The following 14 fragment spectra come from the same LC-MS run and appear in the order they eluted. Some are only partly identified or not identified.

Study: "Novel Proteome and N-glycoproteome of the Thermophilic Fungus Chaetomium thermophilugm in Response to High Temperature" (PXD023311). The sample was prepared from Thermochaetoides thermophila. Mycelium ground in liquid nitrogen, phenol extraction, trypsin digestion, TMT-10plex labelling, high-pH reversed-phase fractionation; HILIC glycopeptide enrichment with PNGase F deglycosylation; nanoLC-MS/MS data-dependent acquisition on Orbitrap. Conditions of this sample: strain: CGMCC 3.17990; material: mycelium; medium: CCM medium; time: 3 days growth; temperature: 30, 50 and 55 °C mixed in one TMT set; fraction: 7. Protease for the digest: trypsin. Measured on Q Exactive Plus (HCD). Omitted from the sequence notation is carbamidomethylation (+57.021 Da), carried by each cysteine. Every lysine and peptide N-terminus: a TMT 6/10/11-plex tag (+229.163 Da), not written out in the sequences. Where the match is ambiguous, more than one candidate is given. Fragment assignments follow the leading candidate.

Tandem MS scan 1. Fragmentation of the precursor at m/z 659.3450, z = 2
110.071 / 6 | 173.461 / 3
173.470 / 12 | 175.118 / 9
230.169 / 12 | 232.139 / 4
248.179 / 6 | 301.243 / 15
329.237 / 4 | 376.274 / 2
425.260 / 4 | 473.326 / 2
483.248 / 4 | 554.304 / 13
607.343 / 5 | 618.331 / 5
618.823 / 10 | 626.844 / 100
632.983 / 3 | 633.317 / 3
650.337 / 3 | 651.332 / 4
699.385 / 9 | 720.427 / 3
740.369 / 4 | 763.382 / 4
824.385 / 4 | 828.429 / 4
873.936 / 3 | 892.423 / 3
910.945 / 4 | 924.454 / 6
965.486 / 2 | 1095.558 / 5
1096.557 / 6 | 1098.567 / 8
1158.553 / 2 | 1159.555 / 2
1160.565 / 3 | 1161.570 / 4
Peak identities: 110.071 = immonium H; 175.118 = y1; 230.169 = cleaved tag; 301.243 = a1; 329.237 = b1; 425.260 = y3; 554.304 = y4; 626.844 = precursor-CH4SO(2+); 699.385 = b5-CH4SO; 740.369 = y6; 763.382 = b5; 824.385 = y7-NH3; 828.429 = b6-CH4SO; 892.423 = b6; 924.454 = y8-CH4SO; 965.486 = b7-CH4SO
Best hit: VM[Oxidation]TADEHLR at M+1 99%
Elemental formula: C52[13C]4H94N15[15N]O18S

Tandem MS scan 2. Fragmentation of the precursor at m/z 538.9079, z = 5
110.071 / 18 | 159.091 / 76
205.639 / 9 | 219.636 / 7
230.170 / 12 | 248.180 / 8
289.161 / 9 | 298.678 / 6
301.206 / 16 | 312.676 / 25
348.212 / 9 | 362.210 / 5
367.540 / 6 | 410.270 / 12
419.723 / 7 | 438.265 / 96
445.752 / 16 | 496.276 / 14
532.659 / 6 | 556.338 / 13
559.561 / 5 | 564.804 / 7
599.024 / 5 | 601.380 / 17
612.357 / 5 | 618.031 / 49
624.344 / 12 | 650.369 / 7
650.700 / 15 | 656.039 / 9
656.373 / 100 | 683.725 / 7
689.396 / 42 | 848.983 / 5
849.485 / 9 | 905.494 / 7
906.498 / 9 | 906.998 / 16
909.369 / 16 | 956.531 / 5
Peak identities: 110.071 = immonium H; 159.091 = immonium W; 219.636 = b2(2+); 230.170 = cleaved tag; 301.206 = b1; 312.676 = b3(2+); 362.210 = b4(2+); 410.270 = a2; 419.723 = b5(2+); 438.265 = b2; 532.659 = y9(3+); 556.338 = y10(3+); 599.024 = y11(3+); 601.380 = y6(2+); 618.031 = y12(3+); 624.344 = b3; 656.373 = y13(3+); 689.396 = y14(3+)
Best hit: AHWVDGQATHRPEELKK at M+1 99%
Elemental formula: C112[13C]12H196N31[15N]3O32

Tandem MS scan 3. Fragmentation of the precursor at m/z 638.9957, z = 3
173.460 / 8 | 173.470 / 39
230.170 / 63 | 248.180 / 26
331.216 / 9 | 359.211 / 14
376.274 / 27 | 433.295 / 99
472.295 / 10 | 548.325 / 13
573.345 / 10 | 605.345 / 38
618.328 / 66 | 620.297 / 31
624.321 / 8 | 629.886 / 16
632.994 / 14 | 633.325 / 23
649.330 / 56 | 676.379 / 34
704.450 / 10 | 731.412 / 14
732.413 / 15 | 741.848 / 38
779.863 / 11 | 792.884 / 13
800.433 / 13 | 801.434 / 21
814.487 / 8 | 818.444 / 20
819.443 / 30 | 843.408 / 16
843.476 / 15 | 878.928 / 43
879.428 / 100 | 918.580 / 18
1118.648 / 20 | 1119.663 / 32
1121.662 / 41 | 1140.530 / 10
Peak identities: 230.170 = cleaved tag; 331.216 = b1; 376.274 = y1; 433.295 = y2; 548.325 = y3; 605.345 = y4; 618.328 = b4; 632.994 = precursor-H2O(3+); 633.325 = precursor-NH3(3+); 649.330 = y11(2+); 676.379 = y5; 731.412 = b5; 792.884 = y14(2+); 800.433 = b6-H2O; 818.444 = b6
Best hit: TTADLSLGNDAGDGK, carrying a sodium ion in place of a proton (+21.982 Da) at an undetermined site 90%

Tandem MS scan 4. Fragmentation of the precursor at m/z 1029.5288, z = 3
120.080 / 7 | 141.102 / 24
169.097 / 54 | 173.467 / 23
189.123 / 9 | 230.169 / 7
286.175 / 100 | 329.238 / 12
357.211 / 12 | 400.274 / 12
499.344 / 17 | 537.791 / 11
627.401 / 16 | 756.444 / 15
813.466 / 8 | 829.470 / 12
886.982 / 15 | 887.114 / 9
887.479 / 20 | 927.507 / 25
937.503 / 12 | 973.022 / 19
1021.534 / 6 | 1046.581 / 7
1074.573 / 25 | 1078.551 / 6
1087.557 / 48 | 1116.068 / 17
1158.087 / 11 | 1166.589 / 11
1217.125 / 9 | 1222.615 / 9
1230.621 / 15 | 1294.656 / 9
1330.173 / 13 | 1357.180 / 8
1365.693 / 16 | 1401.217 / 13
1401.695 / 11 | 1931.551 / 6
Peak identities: 120.080 = immonium F; 141.102 = internal AP-CO; 169.097 = internal AP; 189.123 = y2; 230.169 = cleaved tag; 286.175 = y3; 329.238 = b1; 357.211 = y4; 400.274 = b2; 499.344 = b3; 627.401 = b4; 756.444 = b5; 813.466 = b6; 829.470 = b11(2+); 886.982 = b12(2+); 887.479 = b12(2+) 13C; 927.507 = b7; 937.503 = b13(2+); 973.022 = b14(2+); 1021.534 = b15-NH3(2+); 1046.581 = a8; 1074.573 = b8; 1078.551 = b16-H2O(2+); 1087.557 = b16(2+); 1116.068 = b17(2+); 1158.087 = b18-NH3(2+); 1166.589 = b18(2+); 1230.621 = b19(2+); 1294.656 = b20(2+); 1330.173 = b21(2+); 1357.180 = b22-NH3(2+); 1365.693 = b22(2+); 1401.217 = b23(2+)
Best hit: VAVQEGNFPEKDTANN[Deamidated]GTQQAAAPAV 90% / VAVQEGNFPEKDTAN[Deamidated]NGTQQAAAPAV 10%
Elemental formula: C127[13C]8H214N34[15N]2O46

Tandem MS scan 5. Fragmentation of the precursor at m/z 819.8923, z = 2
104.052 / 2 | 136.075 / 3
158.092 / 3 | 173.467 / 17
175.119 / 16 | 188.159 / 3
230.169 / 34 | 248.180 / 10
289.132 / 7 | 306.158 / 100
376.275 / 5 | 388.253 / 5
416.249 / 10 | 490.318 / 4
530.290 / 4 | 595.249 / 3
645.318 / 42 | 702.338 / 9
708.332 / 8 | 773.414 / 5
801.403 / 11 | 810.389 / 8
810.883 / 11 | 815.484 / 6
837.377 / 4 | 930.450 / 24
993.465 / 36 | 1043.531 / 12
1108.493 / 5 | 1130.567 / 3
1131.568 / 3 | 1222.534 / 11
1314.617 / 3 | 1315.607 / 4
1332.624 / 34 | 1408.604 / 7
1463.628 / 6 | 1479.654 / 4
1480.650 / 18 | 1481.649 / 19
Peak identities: 104.052 = immonium M; 158.092 = y1-NH3; 175.119 = y1; 230.169 = cleaved tag; 289.132 = y2-NH3; 306.158 = y2; 388.253 = a1; 416.249 = b1; 530.290 = b2; 595.249 = y5; 645.318 = b3; 702.338 = b4; 708.332 = y6; 773.414 = a5; 801.403 = b5; 810.389 = precursor-H2O(2+); 810.883 = precursor-NH3(2+); 837.377 = y7; 930.450 = b6; 993.465 = y9; 1043.531 = b7; 1108.493 = y10; 1130.567 = b8; 1131.568 = b8 13C; 1222.534 = y11; 1314.617 = b10-H2O; 1315.607 = b10-NH3; 1332.624 = b10
Best hit: WNDGVEISSDMR at M+1 99%
Elemental formula: C66[13C]4H109N18[15N]O24S

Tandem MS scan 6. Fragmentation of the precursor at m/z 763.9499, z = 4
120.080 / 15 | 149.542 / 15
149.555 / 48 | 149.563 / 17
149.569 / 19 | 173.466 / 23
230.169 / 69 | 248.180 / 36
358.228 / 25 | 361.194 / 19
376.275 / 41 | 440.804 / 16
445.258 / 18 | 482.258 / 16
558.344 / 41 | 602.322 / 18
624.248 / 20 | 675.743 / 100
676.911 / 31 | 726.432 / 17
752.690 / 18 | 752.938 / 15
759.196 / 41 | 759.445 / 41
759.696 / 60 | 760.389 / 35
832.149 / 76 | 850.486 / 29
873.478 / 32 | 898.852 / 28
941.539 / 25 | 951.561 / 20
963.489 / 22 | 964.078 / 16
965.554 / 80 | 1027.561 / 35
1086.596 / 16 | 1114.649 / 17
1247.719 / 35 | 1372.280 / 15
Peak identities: 120.080 = immonium F; 230.169 = cleaved tag; 358.228 = b1; 376.275 = y1; 440.804 = y3(2+); 445.258 = b2; 558.344 = b3; 675.743 = y11(3+); 676.911 = y7(2+); 726.432 = b5; 759.196 = precursor-H2O(4+); 759.445 = precursor-NH3(4+); 759.696 = precursor-NH3(4+) 13C; 832.149 = y16(3+); 850.486 = b12(2+); 898.852 = y18(3+); 1027.561 = b8; 1086.596 = b16(2+); 1247.719 = y16(2+)
Best hit: QSLPAVSDVTKDTLEEFKK at M+1 90%
Elemental formula: C126[13C]16H235N27[15N]4O41

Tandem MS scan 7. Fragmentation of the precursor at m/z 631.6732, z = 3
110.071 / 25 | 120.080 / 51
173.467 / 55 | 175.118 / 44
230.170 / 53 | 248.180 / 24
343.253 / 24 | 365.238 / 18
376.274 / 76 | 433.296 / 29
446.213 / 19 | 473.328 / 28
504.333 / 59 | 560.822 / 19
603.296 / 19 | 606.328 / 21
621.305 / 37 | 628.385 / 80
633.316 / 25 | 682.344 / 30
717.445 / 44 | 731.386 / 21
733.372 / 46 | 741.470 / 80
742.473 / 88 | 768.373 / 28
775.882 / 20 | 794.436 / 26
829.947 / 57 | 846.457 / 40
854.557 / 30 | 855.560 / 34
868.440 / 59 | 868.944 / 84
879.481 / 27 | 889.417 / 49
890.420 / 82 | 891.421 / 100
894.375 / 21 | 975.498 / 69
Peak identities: 175.118 = y1; 230.170 = cleaved tag; 343.253 = b1; 628.385 = b4; 633.316 = y11(2+); 741.470 = b5; 775.882 = y14(2+); 854.557 = b6; 894.375 = y8-NH3
Best hit: IVGELLQPGGCETLR with a sodium ion in place of a proton (+21.982 Da) (unlocalised) 40% / none of these 60%

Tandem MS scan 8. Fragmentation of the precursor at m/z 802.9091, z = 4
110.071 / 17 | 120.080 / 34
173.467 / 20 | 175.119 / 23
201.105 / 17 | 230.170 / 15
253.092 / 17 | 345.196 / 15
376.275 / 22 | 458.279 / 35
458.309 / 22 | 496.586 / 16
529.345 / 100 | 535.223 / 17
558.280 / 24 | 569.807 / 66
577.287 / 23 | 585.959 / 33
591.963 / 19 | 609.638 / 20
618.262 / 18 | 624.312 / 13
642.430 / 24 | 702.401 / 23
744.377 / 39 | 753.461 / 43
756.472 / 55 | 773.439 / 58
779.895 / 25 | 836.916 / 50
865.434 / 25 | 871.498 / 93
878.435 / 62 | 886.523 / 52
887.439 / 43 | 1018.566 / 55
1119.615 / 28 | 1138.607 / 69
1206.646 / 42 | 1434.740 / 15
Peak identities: 110.071 = immonium H; 120.080 = immonium F; 175.119 = y1; 230.170 = cleaved tag; 253.092 = internal HD; 345.196 = b1; 458.279 = b2; 458.309 = y4; 496.586 = b11(3+); 529.345 = y5; 535.223 = internal PHDAN; 558.280 = b13(3+); 569.807 = b8(2+); 591.963 = b14(3+); 624.312 = b15(3+); 642.430 = y6; 702.401 = b4; 744.377 = b11(2+); 756.472 = y7; 773.439 = b5; 779.895 = b12(2+); 836.916 = b13(2+); 871.498 = y8; 878.435 = b14-H2O(2+); 886.523 = b6; 887.439 = b14(2+); 1018.566 = y9; 1119.615 = y10; 1138.607 = b8; 1206.646 = y11; 1434.740 = y13
Best hit: DIPFAIHDPHDANTPMSTFDNIAAVLR at M+1 99%
Elemental formula: C140[13C]4H220N37[15N]O43S

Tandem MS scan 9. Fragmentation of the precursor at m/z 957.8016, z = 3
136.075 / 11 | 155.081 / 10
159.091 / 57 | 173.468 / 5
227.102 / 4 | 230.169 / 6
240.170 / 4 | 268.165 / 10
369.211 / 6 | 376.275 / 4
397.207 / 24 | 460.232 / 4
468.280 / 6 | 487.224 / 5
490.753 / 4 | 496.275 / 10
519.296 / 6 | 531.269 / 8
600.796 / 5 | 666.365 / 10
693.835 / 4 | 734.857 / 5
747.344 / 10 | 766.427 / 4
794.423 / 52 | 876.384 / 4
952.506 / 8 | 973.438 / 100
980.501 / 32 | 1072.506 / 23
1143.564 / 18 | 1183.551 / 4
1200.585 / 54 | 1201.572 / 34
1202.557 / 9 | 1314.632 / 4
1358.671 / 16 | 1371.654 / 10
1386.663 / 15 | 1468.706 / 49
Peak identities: 136.075 = immonium Y; 155.081 = internal PG; 159.091 = immonium W; 227.102 = internal PE; 230.169 = cleaved tag; 268.165 = internal PGL; 397.207 = internal PGLE; 460.232 = y4; 487.224 = y9(2+); 496.275 = internal PGLEV; 519.296 = b3; 531.269 = y5; 666.365 = b4; 734.857 = y14(2+); 747.344 = y7; 766.427 = a5; 794.423 = b5; 876.384 = y8; 952.506 = a6; 973.438 = y9; 980.501 = b6; 1072.506 = y10; 1143.564 = b7; 1183.551 = b8-NH3; 1200.585 = b8; 1314.632 = y12; 1371.654 = y13; 1468.706 = y14
Best hit: TTSFQWYGW[Oxidation]PGLEVPESEAGPMR at M+1 55% / TTSFQWYGWP[Oxidation]GLEVPESEAGPMR at M+1 20% / none of these 25%

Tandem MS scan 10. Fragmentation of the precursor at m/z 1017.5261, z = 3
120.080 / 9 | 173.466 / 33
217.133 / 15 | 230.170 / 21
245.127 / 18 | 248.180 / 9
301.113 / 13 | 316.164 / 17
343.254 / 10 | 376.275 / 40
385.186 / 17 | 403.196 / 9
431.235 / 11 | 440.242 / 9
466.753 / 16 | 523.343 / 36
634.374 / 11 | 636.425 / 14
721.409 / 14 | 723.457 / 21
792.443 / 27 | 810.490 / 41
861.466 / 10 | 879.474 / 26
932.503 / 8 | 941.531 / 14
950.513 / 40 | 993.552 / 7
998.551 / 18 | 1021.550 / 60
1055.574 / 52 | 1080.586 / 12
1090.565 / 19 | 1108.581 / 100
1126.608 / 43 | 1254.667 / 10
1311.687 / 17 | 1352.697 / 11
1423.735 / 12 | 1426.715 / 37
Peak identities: 120.080 = immonium F; 217.133 = internal PF-CO; 230.170 = cleaved tag; 245.127 = internal PF; 301.113 = internal N[Deamidated]GQ; 316.164 = internal PFA; 343.254 = b1; 376.275 = y1; 403.196 = internal ASPF; 523.343 = y2; 634.374 = b4; 636.425 = y3; 721.409 = b5; 723.457 = y4; 792.443 = b6; 810.490 = y5; 861.466 = b7-H2O; 879.474 = b7; 932.503 = b8-H2O; 941.531 = y6; 950.513 = b8; 993.552 = a9; 998.551 = y7; 1021.550 = b9; 1055.574 = y8; 1080.586 = a10; 1090.565 = b10-H2O; 1108.581 = b10; 1126.608 = y9; 1254.667 = y10; 1311.687 = y11; 1352.697 = b12; 1423.735 = b13; 1426.715 = y12
Best hit: LSFGSASAASPFASLN[Deamidated]GQAGGMSSLFK at M+1 90%
Elemental formula: C130[13C]8H215N31[15N]2O42S

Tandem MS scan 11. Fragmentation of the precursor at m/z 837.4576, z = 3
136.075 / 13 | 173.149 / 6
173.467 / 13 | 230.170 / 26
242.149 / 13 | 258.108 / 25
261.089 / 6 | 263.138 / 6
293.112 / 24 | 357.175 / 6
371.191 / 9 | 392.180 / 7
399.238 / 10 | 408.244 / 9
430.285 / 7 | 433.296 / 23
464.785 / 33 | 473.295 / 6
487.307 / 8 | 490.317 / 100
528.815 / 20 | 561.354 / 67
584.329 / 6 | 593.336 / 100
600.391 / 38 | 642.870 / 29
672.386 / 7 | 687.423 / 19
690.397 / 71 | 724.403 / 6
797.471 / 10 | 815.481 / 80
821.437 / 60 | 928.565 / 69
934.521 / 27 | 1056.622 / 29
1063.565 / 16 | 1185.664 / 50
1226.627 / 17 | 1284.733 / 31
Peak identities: no ion series assigned
Best hit: unidentified

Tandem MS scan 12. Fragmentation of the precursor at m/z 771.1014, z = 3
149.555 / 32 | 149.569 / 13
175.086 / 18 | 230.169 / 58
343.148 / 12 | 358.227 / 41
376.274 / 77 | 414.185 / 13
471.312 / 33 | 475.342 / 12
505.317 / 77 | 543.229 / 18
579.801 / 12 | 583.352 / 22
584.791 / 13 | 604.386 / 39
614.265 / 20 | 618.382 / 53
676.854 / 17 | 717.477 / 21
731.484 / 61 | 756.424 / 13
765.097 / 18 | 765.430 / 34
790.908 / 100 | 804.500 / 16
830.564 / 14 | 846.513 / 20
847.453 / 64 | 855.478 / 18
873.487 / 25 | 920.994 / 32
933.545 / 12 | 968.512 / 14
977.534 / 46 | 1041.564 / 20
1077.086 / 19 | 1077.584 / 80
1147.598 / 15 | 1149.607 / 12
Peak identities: 230.169 = cleaved tag; 358.227 = b1; 376.274 = y1; 471.312 = b2; 505.317 = y2; 618.382 = b3; 731.484 = y4; 765.097 = precursor-H2O(3+); 765.430 = precursor-NH3(3+); 846.513 = y5; 847.453 = y13(2+); 920.994 = y14(2+); 977.534 = y15(2+)
Best hit: QLFPNTSELALDLLEK + a sodium ion in place of a proton (+21.982 Da) (site open) 40% / none of these 60%

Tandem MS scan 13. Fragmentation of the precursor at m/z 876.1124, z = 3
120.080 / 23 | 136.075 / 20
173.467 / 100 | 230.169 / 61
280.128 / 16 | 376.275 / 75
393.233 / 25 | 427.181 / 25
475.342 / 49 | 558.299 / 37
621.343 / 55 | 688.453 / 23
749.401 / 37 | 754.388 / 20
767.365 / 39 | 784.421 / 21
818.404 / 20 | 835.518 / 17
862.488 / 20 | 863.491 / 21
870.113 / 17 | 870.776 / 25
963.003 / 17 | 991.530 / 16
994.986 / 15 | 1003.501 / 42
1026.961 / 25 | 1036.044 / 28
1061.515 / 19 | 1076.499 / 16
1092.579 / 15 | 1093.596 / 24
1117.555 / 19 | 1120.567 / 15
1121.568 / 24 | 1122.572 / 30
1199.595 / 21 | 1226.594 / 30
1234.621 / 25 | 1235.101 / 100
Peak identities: 120.080 = immonium F; 136.075 = immonium Y; 230.169 = cleaved tag; 376.275 = y1; 393.233 = b1; 475.342 = y2; 621.343 = b3; 688.453 = y4; 749.401 = b4; 818.404 = y11(2+); 835.518 = y5; 862.488 = b5; 863.491 = b5 13C; 870.113 = precursor-H2O(3+); 991.530 = b6; 994.986 = y14-NH3(2+); 1003.501 = y14(2+); 1092.579 = a7; 1093.596 = y7; 1117.555 = y16(2+); 1120.567 = b7
Best hit: YLDQIEELYDEEFNVVK and a sodium ion in place of a proton (+21.982 Da), position not fixed by the fragments 90%

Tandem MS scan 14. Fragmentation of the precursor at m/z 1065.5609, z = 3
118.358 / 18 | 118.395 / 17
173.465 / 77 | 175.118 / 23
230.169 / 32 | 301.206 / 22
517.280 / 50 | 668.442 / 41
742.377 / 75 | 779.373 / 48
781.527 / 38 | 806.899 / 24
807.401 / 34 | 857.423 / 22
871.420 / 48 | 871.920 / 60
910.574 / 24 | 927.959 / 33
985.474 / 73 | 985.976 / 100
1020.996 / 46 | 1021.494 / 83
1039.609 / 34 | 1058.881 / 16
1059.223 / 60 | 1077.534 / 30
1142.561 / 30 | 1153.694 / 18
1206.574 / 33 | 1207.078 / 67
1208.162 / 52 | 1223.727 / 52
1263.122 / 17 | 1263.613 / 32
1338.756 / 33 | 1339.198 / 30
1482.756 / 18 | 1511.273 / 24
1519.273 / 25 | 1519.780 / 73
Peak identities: 175.118 = y1; 230.169 = cleaved tag; 301.206 = b1; 517.280 = b3; 668.442 = y6; 742.377 = b9(2+); 779.373 = b5; 781.527 = y7; 806.899 = b10(2+); 807.401 = b10(2+) 13C; 871.420 = b11(2+); 871.920 = b11(2+) 13C; 910.574 = y8; 927.959 = b12(2+); 985.474 = b13(2+); 985.976 = b13(2+) 13C; 1020.996 = b14(2+); 1021.494 = b14(2+) 13C; 1039.609 = y9; 1058.881 = precursor-H2O(3+); 1059.223 = precursor-NH3(3+); 1077.534 = b15(2+); 1206.574 = b17(2+); 1207.078 = b17(2+) 13C; 1223.727 = y11; 1263.122 = b18(2+); 1263.613 = b18(2+) 13C; 1338.756 = y12
Best hit: ATDFDKMTDEEIDALEELPLVIAR at M+2 99%
Elemental formula: C135[13C]8H232N30[15N]2O47S